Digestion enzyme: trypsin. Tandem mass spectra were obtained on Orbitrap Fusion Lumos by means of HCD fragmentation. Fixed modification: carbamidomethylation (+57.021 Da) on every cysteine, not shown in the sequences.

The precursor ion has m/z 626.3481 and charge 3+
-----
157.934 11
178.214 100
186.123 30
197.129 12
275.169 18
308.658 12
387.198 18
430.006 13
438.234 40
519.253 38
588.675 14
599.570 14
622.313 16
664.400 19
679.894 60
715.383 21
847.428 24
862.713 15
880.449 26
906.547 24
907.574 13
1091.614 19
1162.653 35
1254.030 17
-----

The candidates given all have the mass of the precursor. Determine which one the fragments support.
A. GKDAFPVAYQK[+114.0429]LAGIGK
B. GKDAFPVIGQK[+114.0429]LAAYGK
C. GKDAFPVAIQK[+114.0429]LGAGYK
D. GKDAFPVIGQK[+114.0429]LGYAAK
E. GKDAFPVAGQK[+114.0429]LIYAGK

Candidate E, GKDAFPVAGQK[+114.0429]LIYAGK. Count the b and y ions that match: 7 for A, 7 for B, 8 for C, 6 for D and 11 for E.

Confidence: 99%
Identified fragments: 275.169 = y3 +AGK | 438.234 = y4 +Y | 664.400 = y6 +LI | 906.547 = y7 +K[+114.0429] | 1091.614 = y9 +GQ | 1162.653 = y10 +A | 679.894 = y12²⁺ +PV | 186.123 = b2 +GK | 519.253 = b5 +DAF | 308.658 = b6²⁺ +P | 715.383 = b7 +V | 197.129 = int. PV